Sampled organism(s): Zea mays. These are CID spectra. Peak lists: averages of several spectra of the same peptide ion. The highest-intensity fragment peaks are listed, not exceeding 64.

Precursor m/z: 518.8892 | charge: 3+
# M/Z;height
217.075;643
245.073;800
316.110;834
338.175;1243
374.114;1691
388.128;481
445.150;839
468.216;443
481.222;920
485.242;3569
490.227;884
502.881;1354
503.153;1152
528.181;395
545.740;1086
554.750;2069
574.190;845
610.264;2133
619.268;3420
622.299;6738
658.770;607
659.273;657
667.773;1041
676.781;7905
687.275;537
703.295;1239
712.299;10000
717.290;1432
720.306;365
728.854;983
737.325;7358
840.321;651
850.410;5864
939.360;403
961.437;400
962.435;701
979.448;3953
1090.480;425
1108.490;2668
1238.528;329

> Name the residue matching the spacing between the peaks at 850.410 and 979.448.
The gap comes to 129.038. The residue that fits is glutamate (E), residue mass 129.043.

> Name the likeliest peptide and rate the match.
MADEEELDHFYR
Confidence: confident, 99%

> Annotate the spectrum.
217.08  internal-DE-28
245.07  internal-DE
316.11  internal-ADE
338.18  y2
374.11  internal-DEE
388.13  internal-EEE
445.15  internal-ADEE
468.22  y3-17
481.22  y7-18^2+
485.24  y3
490.23  y7^2+
503.15  internal-DEEE
545.74  y8-18^2+
554.75  y8^2+
610.26  y9-18^2+
619.27  y9^2+
622.30  y4
667.77  y10-18^2+
676.78  y10^2+
703.30  y11-18^2+
712.30  y11^2+
737.33  y5
850.41  y6
961.44  y7-18
979.45  y7
1090.48  y8-18
1108.49  y8

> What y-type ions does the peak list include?
y2, y3, y4, y5, y6, y7, y8, y9, y10 and y11.

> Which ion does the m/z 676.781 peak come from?
The ion observed at m/z 676.781 is y10^2+. It represents the last 10 residues (DEEELDHFYR), charge 2+.